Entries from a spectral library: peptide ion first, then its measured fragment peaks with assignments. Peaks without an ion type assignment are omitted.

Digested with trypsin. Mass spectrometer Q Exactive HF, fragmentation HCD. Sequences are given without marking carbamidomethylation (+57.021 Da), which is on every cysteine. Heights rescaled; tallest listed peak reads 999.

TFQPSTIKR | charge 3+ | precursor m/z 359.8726
701.432,236 y6+; 604.379,245 y5+; 517.342,50 y4+; 416.298,78 y3+;
406.739,233 y7-NH3++; 406.243,240 y7-H2O++; 351.219,174 y6++; 303.215,117 y2+;
302.692,40 y5++; 276.135,49 internal-FQ; 249.123,60 b2+; 231.113,34 b2-H2O+;
221.129,680 a2+; 215.139,39 internal-TI; 197.128,40 internal-TI-H2O; 187.144,138 internal-TI-CO;
175.119,198 y1+; 120.081,999 Imm-F; 112.088,41 Imm-R-NH3; 101.072,232 Imm-Q;
86.097,744 Imm-L/I; 84.082,319 Imm-K-NH3; 84.045,367 Imm-Q-NH3
Certainty: 99%

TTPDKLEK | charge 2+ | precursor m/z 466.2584
729.415,262 y6+; 632.360,39 y5+; 583.309,60 internal-PDKLE; 517.332,31 y4+;
454.264,36 internal-PDKL; 389.240,40 y3+; 365.212,254 y6++; 356.204,48 y6-H2O++;
341.184,74 internal-PDK; 258.146,40 y2-H2O+; 213.088,40 internal-PD; 203.103,166 b2+;
185.093,41 b2-H2O+; 175.108,207 a2+; 147.113,122 y1+; 130.087,250 y1-NH3+;
129.103,456 y1-H2O+; 102.056,88 Imm-E; 101.108,32 Imm-K; 88.040,54 Imm-D;
86.097,999 Imm-L/I; 84.082,593 Imm-K-NH3; 84.045,161 Imm-E-H2O; 74.061,192 a1+;
70.066,910 Imm-P
Certainty: 99%